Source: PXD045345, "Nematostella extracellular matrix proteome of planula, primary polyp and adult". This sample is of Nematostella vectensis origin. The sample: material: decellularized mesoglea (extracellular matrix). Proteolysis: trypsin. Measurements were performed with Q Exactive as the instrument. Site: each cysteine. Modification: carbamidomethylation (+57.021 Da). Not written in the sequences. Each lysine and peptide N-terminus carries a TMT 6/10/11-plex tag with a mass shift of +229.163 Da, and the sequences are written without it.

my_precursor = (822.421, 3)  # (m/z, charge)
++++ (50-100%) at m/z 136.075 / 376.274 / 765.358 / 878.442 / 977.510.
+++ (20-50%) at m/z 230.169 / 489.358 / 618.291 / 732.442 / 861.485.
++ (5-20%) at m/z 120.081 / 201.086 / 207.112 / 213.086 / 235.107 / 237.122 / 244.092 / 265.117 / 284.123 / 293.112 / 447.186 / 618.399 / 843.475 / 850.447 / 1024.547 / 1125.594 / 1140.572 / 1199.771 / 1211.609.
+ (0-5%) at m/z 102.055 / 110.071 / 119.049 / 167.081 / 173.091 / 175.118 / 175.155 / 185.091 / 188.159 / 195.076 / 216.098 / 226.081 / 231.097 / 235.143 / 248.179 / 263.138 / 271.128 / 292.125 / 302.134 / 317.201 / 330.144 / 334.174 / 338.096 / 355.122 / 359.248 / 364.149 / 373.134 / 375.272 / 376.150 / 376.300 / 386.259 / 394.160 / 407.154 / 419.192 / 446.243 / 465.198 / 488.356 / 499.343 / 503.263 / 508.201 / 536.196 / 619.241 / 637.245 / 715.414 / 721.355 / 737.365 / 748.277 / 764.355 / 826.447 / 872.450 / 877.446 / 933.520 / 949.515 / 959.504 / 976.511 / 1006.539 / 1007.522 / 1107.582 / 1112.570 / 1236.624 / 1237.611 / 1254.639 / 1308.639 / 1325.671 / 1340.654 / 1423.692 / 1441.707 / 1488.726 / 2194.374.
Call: SEGDFIVYAETYENEIK (confident, 99%)
PTMs: only the fixed ones
Chemical formula: C106[13C]8H171N21[15N]2O37
Calculated monoisotopic mass: 2464.2415 Da
Backbone bonds with an ion: 16 of 16
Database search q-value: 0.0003
Marked peaks:
376.274  y1
489.358  y2
618.399  y3
732.442  y4
861.485  y5
1024.547  y6
1125.594  y7
1254.639  y8
1325.671  y9
1488.726  y10
317.201  b1
446.243  b2
503.263  b3
618.291  b4
765.358  b5
878.442  b6
977.510  b7
1140.572  b8
1211.609  b9
1340.654  b10
1441.707  b11
359.248  y1-NH3
715.414  y4-NH3
843.475  y5-H2O
1006.539  y6-H2O
1007.522  y6-NH3
1107.582  y7-H2O
1236.624  y8-H2O
1237.611  y8-NH3
1308.639  y9-NH3
959.504  b7-H2O
1423.692  b11-H2O
737.365  a5
850.447  a6
949.515  a7
1112.570  a8
173.091  internal-AE-CO
201.086  internal-AE
207.112  internal-YA-CO
213.086  internal-ET-H2O
216.098  internal-EN-CO
226.081  internal-EN-H2O
231.097  internal-ET
235.107  internal-YA
235.143  internal-VY-CO
237.122  internal-TY-CO
244.092  internal-EN
263.138  internal-VY
265.117  internal-TY
284.123  internal-AET-H2O
293.112  internal-YE
302.134  internal-AET
334.174  internal-VYA
355.122  internal-ENE-H2O
364.149  internal-YAE
373.134  internal-ENE
376.150  internal-ETY-H2O
394.160  internal-ETY
407.154  internal-YEN
465.198  internal-YAET
508.201  internal-TYEN
536.196  internal-YENE
102.055  immonium E
120.081  immonium F
136.075  immonium Y
230.169  intact tag